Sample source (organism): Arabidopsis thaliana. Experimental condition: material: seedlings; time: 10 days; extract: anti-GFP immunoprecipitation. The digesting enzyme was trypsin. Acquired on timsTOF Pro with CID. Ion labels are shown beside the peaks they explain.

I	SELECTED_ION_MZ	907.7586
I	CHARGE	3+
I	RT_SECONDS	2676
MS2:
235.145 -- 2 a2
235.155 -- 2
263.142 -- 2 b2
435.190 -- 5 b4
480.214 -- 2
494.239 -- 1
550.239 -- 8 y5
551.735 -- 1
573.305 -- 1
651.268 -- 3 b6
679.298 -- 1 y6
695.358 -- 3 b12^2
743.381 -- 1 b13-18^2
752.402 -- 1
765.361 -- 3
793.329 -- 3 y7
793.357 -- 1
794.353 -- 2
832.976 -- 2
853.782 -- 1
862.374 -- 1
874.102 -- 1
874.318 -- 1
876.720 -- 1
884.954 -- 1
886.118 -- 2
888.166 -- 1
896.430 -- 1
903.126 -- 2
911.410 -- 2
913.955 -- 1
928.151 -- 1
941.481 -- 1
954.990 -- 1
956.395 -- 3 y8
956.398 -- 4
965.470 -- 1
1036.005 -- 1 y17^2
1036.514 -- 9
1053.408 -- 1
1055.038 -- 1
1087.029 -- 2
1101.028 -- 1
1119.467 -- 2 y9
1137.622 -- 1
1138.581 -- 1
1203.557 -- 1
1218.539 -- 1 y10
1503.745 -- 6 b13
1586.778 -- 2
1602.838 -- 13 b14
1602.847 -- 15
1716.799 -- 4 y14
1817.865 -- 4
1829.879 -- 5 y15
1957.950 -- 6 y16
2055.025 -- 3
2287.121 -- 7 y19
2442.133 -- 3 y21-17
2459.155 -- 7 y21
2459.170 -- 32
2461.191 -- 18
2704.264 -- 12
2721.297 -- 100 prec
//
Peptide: YVGDSELQLERVNVYYNEASC[+57.0215]GR
Match confidence: confident
Lower-ranked matches: none found
Mods: carbamidomethylation on C21; Elemental formula: C116H177N33O41S; Theoretical neutral mass: 2720.2500 Da; Precursor mass error: +1.4 ppm; Protein: Tubulin beta-7 chain (TUBB7, P29515); Location: 36-58; Precursor neutral mass: 2720.254 Da